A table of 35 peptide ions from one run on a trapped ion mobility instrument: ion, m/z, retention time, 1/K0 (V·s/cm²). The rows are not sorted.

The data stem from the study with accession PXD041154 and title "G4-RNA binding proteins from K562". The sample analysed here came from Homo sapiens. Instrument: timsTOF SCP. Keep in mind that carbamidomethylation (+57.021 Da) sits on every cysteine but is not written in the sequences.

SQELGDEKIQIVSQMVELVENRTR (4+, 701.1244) RT 42.0 min; 1/K0 = 0.950
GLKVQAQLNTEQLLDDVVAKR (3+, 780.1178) RT 33.0 min; 1/K0 = 1.007
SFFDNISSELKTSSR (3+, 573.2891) RT 33.1 min; 1/K0 = 0.836
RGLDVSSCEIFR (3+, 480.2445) RT 24.2 min; 1/K0 = 0.764
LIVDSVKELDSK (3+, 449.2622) RT 22.1 min; 1/K0 = 0.767
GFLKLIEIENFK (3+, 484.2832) RT 36.3 min; 1/K0 = 0.772
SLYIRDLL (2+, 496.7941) RT 35.1 min; 1/K0 = 0.824
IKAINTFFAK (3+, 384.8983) RT 23.9 min; 1/K0 = 0.757
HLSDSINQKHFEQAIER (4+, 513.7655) RT 18.4 min; 1/K0 = 0.837
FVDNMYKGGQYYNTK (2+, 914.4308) RT 19.2 min; 1/K0 = 1.123
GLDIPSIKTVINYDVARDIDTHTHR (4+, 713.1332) RT 33.0 min; 1/K0 = 0.909
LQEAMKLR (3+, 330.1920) RT 13.9 min; 1/K0 = 0.680
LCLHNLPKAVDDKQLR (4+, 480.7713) RT 18.7 min; 1/K0 = 0.807
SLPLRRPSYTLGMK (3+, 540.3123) RT 19.8 min; 1/K0 = 0.783
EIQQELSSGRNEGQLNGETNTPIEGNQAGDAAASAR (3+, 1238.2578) RT 20.3 min; 1/K0 = 1.096
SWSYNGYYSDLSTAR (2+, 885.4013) RT 29.3 min; 1/K0 = 1.089
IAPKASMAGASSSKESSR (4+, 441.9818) RT 8.0 min; 1/K0 = 0.766
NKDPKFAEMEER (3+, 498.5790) RT 13.1 min; 1/K0 = 0.811
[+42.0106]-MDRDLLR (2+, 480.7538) RT 24.0 min; 1/K0 = 0.815
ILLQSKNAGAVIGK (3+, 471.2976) RT 18.3 min; 1/K0 = 0.770
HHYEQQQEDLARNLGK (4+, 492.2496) RT 13.9 min; 1/K0 = 0.769
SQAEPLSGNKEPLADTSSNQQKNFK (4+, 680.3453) RT 15.7 min; 1/K0 = 0.953
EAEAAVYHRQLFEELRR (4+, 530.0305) RT 21.3 min; 1/K0 = 0.782
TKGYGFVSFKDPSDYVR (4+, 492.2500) RT 25.9 min; 1/K0 = 0.785
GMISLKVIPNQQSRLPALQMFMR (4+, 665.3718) RT 37.8 min; 1/K0 = 0.917
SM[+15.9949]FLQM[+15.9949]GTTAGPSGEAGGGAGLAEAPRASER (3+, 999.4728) RT 20.9 min; 1/K0 = 1.171
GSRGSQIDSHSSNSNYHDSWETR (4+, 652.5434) RT 12.4 min; 1/K0 = 0.877
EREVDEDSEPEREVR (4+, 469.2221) RT 10.6 min; 1/K0 = 0.797
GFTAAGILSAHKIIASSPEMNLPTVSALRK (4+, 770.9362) RT 33.2 min; 1/K0 = 1.028
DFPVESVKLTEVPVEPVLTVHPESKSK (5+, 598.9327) RT 30.9 min; 1/K0 = 0.880
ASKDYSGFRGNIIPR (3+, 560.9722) RT 18.8 min; 1/K0 = 0.875
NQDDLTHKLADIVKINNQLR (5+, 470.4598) RT 31.1 min; 1/K0 = 0.797
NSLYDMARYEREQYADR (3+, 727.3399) RT 26.6 min; 1/K0 = 0.938
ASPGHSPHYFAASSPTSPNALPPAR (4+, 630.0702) RT 17.6 min; 1/K0 = 0.918
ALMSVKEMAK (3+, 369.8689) RT 16.7 min; 1/K0 = 0.733